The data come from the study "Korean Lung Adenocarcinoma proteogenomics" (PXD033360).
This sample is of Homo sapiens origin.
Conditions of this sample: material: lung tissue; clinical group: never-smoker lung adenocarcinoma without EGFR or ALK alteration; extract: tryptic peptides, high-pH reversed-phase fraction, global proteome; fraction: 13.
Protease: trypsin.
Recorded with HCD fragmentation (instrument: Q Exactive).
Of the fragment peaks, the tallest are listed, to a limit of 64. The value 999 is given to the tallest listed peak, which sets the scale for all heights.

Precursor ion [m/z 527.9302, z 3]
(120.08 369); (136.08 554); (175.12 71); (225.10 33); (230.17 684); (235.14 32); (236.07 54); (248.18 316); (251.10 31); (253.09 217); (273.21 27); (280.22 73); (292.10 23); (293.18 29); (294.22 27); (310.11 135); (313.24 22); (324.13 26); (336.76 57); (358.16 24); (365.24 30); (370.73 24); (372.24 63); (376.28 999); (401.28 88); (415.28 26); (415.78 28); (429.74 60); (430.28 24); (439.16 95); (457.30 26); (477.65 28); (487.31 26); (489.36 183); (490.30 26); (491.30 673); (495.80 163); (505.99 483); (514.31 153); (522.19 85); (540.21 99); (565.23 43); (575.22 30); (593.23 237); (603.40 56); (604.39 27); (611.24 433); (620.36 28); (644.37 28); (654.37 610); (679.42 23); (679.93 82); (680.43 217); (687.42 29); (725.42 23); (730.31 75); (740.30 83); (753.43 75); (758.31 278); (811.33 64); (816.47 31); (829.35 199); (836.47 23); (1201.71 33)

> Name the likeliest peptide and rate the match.
  DHGETAFAVYDK(+229.16), 0.99

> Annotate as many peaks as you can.
y1 (376.28), y2 (491.30), y3 (654.37), y4 (753.43), b2 (253.09), b3 (310.11), b4 (439.16), b5 (540.21), b6 (611.24), b7 (758.31), b8 (829.35), b3-H2O (292.10), b5-H2O (522.19), b6-H2O (593.23), b7-H2O (740.30), b8-H2O (811.33), a2 (225.10), a7 (730.31), int HGE (324.13), immonium F (120.08), immonium Y (136.08), tag ion (230.17)